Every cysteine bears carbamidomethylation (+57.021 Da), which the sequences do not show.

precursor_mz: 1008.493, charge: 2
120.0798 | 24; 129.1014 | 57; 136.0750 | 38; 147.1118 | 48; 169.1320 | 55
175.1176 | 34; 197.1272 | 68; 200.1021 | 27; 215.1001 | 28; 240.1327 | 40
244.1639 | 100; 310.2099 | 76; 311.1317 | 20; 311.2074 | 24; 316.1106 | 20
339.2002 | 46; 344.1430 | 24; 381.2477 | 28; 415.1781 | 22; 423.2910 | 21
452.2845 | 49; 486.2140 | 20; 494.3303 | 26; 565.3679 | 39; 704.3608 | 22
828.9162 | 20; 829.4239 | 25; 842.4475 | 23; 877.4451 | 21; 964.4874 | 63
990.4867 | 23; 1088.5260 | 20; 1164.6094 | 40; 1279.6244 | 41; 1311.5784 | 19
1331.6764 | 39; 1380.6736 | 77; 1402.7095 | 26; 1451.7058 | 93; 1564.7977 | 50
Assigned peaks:
120.0798: immonium F
129.1014: y1-H2O
147.1118: y1
200.1021: int. AAG
215.1001: b2
244.1639: y2
316.1106: int. DEA
344.1430: b3
415.1781: b4
842.4475: y8
1331.6764: y13
1402.7095: y14
Sequence: VDEAQAAGADFVGGEELIPK (prob. 90%)
Modifications: none
Molecular formula: C88H138N22O32
Calculated monoisotopic mass: 2014.9848 Da
Share of listed intensity explained: 29%
Backbone bonds with an ion: 8 of 19
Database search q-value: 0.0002

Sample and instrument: Protease: trypsin. The fragmentation method was HCD, and the measurements were made on Orbitrap Exploris 480.